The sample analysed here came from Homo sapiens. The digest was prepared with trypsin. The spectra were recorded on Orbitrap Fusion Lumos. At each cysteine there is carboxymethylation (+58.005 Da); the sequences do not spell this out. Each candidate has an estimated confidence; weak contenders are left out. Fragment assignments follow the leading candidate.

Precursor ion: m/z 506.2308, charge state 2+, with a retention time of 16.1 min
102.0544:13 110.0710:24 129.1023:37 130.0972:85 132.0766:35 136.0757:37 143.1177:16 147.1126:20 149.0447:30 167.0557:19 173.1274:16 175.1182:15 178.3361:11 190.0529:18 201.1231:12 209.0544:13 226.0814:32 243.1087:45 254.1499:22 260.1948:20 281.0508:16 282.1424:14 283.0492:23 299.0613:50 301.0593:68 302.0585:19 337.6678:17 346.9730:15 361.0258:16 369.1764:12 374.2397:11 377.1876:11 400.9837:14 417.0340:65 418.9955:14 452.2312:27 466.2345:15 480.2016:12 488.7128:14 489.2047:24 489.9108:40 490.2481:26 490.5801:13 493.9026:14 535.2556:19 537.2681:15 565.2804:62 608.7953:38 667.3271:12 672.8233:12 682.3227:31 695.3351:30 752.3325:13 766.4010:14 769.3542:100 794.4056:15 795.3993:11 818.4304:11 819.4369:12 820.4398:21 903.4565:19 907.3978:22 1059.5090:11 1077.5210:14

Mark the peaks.
ion	m/z
y2+	260.1948
y3+	374.2397
y4+	535.2556
y5+	682.3227
y6+	769.3542
b2+	243.1087
y6-NH3+	752.3325
b2-NH3+	226.0814

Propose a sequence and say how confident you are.
NQSFCNKI [99%]